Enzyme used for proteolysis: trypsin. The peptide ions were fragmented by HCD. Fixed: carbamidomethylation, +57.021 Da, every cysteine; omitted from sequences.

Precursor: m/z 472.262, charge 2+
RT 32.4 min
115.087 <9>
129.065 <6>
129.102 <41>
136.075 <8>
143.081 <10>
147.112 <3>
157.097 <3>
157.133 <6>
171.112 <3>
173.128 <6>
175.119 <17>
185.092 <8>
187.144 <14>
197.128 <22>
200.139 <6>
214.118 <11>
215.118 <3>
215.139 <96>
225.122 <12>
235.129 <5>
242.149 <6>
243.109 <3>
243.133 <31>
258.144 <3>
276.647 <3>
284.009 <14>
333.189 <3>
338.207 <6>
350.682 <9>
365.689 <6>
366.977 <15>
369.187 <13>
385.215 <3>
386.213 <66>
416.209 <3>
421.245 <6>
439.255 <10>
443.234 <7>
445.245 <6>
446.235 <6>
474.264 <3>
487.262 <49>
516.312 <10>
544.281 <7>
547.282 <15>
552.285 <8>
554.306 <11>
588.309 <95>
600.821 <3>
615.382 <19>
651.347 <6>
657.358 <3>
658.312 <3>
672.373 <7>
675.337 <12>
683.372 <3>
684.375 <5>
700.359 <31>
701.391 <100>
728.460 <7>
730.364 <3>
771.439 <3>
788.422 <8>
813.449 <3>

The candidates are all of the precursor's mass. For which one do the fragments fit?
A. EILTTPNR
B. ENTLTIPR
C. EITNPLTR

Option A. Matching b and y ions: 6 for A, 1 for B and 3 for C.

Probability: 99%
Marked peaks: {"175.119": "y1", "215.139": "a2", "225.122": "b2-18", "235.129": "y4-18^2", "243.133": "b2", "338.207": "b3-18", "369.187": "y3-17", "386.213": "y3", "439.255": "b4-18", "487.262": "y4", "588.309": "y5", "701.391": "y6"}